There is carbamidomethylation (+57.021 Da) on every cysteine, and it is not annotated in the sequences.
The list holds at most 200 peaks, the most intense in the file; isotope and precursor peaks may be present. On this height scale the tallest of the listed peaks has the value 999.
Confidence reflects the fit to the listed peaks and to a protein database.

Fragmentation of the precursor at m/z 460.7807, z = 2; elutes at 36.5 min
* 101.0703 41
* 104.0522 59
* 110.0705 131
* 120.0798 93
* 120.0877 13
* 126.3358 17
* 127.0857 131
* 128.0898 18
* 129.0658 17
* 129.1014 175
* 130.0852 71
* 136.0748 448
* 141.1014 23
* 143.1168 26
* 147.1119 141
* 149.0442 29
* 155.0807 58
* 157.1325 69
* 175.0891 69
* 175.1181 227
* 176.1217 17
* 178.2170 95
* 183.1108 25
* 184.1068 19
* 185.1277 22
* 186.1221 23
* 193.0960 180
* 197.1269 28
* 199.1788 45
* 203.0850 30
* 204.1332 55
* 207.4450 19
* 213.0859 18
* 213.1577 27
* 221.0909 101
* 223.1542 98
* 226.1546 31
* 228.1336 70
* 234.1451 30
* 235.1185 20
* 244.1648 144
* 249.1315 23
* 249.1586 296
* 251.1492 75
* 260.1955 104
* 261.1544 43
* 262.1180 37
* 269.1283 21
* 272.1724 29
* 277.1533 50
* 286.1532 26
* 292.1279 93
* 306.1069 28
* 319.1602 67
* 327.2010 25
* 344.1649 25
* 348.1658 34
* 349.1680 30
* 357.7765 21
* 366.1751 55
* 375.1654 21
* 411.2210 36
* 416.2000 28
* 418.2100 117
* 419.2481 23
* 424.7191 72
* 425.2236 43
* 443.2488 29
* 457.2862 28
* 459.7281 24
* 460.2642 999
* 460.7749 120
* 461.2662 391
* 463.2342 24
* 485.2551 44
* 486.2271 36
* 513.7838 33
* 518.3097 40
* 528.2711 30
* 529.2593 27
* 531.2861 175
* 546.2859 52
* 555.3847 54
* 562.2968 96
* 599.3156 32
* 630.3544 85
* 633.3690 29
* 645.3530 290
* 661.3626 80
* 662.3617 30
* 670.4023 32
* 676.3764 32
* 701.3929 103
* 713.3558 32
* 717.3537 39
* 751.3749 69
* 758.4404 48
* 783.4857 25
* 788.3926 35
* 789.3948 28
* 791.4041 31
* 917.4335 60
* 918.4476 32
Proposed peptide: HIDPVVLK (99%)
PTMs: none | Monoisotopic mass: 919.5491 Da | Explained intensity: 16% | Bond coverage: 7 of 7 | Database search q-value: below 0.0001 | Protein: COMM domain-containing protein 3 (COMMD3, Q9UBI1) | Location: 53-60
Interpreted peaks: {"147.1119": "y1", "260.1955": "y2", "555.3847": "y5", "670.4023": "y6", "783.4857": "y7", "251.1492": "b2", "366.1751": "b3", "463.2342": "b4", "562.2968": "b5", "661.3626": "b6", "129.1014": "y1-18", "130.0852": "y1-17", "348.1658": "b3-18", "223.1542": "a2", "633.3690": "a6", "110.0705": "imm H", "662.3617": "b6 iso1"}

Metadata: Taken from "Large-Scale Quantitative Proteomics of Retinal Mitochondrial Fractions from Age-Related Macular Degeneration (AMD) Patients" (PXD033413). The sample analysed here came from Homo sapiens. Sample conditions: material: retinal pigment epithelium, organelle-enriched fraction; clinical group: no AMD (Minnesota Grading System stage 1). The proteins were cleaved with trypsin. Data were collected on Orbitrap Fusion Lumos.